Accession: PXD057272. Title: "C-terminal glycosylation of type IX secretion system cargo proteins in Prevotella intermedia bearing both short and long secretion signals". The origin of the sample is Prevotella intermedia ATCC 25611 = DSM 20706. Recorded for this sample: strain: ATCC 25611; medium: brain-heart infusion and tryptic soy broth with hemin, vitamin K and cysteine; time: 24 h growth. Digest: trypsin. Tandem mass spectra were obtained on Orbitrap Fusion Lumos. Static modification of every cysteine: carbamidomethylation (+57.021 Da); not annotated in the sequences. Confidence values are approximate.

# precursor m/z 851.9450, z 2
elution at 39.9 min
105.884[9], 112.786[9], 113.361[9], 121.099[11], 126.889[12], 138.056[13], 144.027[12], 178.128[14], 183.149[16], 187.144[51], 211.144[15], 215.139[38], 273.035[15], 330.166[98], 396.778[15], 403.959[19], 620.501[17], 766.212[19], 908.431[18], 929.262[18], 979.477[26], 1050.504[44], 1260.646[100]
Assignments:
mz,ion
908.431,y9
979.477,y10 +A
1050.504,y11 +A
1260.646,y13 +PL
215.139,b2 +TI
330.166,b3 +D
187.144,a2
183.149,internal LP-CO
211.144,internal LP
Sequence: TIDLPLAADANTGTTTK
Reliability: 90%
Modifications: none
Chemical formula: C72H123N19O28
Monoisotopic mass: 1701.8785 Da
Explained intensity: 68%
Bonds covered: 6 of 16
Cleavage: one end was not made by the enzyme